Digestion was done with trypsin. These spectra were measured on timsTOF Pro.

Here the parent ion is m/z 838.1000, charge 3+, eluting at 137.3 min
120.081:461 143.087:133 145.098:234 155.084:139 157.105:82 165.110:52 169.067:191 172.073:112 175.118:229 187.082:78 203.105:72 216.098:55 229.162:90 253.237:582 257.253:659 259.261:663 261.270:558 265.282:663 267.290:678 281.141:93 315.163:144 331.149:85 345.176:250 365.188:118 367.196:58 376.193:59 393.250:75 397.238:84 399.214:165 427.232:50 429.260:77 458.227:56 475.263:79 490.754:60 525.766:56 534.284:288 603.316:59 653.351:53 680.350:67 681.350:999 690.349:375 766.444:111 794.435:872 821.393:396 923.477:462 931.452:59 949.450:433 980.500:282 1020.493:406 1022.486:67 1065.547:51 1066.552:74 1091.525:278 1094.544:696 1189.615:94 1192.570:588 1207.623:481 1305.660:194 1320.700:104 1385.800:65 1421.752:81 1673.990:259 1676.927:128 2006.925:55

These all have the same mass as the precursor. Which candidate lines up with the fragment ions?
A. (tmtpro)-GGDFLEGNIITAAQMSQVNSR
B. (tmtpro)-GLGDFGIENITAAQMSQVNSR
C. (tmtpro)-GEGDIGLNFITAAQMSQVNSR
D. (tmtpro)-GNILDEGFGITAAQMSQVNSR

A, namely (tmtpro)-GGDFLEGNIITAAQMSQVNSR. Matched b and y ions stand at 20 for A, 15 for B, 14 for C and 14 for D.

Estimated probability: 0.99
Labelled peaks:
- F immonium, 120.08
- int. GN, 172.07
- y1, 175.12
- int. SQ, 216.10
- int. SQV, 315.16
- y3, 376.19
- y4, 475.26
- b3, 534.28
- y5, 603.32
- b4, 681.35
- y6, 690.35
- a5, 766.44
- b5, 794.44
- y7, 821.39
- b6, 923.48
- y8, 949.45
- b7, 980.50
- y9, 1020.49
- a8, 1066.55
- y10, 1091.53
- b8, 1094.54
- b9-H2O, 1189.62
- y11, 1192.57
- b9, 1207.62
- y12, 1305.66
- b10, 1320.70
- b11, 1421.75